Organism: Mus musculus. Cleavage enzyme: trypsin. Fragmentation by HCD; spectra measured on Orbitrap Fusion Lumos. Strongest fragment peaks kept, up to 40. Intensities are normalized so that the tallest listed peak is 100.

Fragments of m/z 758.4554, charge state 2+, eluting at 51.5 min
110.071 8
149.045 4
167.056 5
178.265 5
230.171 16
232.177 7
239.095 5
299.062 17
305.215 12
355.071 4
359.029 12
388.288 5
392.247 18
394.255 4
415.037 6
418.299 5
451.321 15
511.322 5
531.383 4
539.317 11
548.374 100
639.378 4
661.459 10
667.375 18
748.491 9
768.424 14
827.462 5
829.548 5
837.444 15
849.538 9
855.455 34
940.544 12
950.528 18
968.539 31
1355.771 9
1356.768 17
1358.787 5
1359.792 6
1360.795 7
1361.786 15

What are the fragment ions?
- y2, 548.37
- b5, 855.46
- b6, 968.54
- b3, 667.38
- b1, 392.25
- b6-H2O, 950.53
- b5-H2O, 837.44
- y1, 451.32
- b4, 768.42
- a6, 940.54
- intact tag, 305.22
- b2, 539.32
- y3, 661.46
- y4, 748.49
- y5, 849.54
- a5, 827.46
- a2, 511.32
- a3, 639.38

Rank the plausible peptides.
1) [TMTpro]-SFQTSLPK[TMTpro] | 99%

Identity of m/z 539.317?
For m/z 539.317, the assignment is b2: the first 2 residues (SF), charge 1+.

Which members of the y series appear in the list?
y1, y2, y3, y4 and y5.

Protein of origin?
Carnitine O-palmitoyltransferase 1, muscle isoform (Cpt1b, Q924X2), residues 168 to 175.